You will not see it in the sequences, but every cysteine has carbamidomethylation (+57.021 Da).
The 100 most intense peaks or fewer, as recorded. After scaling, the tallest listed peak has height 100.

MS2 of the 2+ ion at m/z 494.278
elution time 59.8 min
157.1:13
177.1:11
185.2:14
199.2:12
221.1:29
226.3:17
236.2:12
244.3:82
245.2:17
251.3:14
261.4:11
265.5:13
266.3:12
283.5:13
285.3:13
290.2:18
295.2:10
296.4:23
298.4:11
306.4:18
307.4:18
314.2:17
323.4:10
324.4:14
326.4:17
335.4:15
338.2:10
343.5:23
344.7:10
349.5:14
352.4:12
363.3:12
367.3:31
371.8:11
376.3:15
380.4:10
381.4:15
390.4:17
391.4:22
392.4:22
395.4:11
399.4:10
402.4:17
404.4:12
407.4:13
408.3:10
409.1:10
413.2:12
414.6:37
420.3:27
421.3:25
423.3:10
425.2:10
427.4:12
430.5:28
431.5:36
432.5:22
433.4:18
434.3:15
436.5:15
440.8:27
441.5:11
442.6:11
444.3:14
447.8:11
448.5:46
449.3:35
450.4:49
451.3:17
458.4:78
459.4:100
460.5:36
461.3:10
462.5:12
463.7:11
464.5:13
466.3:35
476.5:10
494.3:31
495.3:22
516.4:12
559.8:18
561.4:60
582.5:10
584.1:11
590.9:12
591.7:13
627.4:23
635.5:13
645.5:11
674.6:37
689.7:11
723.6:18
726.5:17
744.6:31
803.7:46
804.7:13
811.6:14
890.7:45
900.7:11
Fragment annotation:
mz,ion
244.3,y2+
343.5,y3+
414.6,y4+
561.4,y5+
674.6,y6+
803.7,y7+
890.7,y8+
185.2,b2+
314.2,b3+
427.4,b4+
645.5,b6+
744.6,b7+
226.3,y2-H2O+
296.4,b3-H2O+
627.4,b6-H2O+
726.5,b7-H2O+
804.7,y7+ isotope
Best candidate: PSEIFAVPK
How sure: 99%
Other contenders: none in contention
Matched intensity: 25%
Cleavages seen: 7 of 8
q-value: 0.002
Taxon: Drosophila melanogaster
Observed mass: 986.541 Da
Specificity: one end was not made by the enzyme

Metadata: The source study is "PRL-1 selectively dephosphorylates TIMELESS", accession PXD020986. Biological source: Drosophila melanogaster. Conditions of this sample: strain: S2; material: cells, immunoprecipitated gel band. The proteins were cleaved with trypsin. Peptides were fragmented with CID and the spectra were recorded on LTQ Orbitrap Elite. Fragment masses are of low resolution, good to about 0.5 m/z.